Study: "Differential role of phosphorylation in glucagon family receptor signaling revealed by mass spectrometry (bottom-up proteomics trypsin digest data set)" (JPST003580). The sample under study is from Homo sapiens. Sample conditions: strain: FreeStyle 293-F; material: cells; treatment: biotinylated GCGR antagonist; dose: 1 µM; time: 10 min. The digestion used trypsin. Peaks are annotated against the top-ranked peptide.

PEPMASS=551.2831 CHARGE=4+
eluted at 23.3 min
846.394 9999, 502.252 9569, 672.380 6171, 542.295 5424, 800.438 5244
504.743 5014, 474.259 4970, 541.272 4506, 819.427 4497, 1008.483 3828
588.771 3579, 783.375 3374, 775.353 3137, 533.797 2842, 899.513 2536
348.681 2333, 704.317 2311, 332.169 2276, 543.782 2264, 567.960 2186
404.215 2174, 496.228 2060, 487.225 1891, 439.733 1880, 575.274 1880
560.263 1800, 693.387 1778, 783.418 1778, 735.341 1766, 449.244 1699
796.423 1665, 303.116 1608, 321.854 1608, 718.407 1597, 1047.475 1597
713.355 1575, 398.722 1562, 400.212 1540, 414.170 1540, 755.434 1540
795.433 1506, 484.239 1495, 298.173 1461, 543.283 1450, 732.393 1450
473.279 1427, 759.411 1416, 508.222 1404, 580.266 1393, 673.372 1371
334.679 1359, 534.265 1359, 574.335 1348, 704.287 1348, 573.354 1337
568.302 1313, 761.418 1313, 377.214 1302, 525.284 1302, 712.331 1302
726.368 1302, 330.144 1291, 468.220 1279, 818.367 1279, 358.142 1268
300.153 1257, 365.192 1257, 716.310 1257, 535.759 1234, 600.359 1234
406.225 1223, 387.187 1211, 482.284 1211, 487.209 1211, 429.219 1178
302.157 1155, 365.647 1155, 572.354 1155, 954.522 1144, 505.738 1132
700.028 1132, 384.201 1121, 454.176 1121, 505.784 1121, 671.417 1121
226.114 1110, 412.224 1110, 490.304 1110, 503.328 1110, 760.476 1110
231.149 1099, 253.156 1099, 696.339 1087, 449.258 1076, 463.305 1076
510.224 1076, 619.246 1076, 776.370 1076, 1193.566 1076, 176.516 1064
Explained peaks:
404.215: y3 +QEK
541.272: y4 +H
783.375: y6 +NQ
1008.483: y8 +PQ
504.743: y8^2
1193.566: y10 +GQ
365.192: b4
502.252: b5 +H
300.153: b6^2 +P
348.681: b7^2 +P
795.433: b8 +V
533.797: b11^2 +TIG
387.187: y3-NH3
496.228: y8-NH3^2
560.263: y9-NH3^2
588.771: y10-NH3^2
484.239: b5-H2O
439.733: b9-H2O^2
474.259: a5
332.169: internal-HPP
468.220: internal-QPQN
508.222: internal-QNQH
Possible identities: {"GLGHHPPVTIGQPQNQHQEK": "almost certain, 99%"}
Mods: none
Formula: C95H148N32O29
Monoisotopic mass: 2201.1090 Da
Explained intensity: 31%
From protein: Probable helicase with zinc finger domain (HELZ, P42694)
Location: 1252-1271
Protein's organism: Homo sapiens
Precursor neutral mass: 2201.103 Da
Cleavage: one end was not made by the enzyme
Stretches of unproven order: G1-H4, T9-I10, P13-Q14, N15-Q16, Q18-K20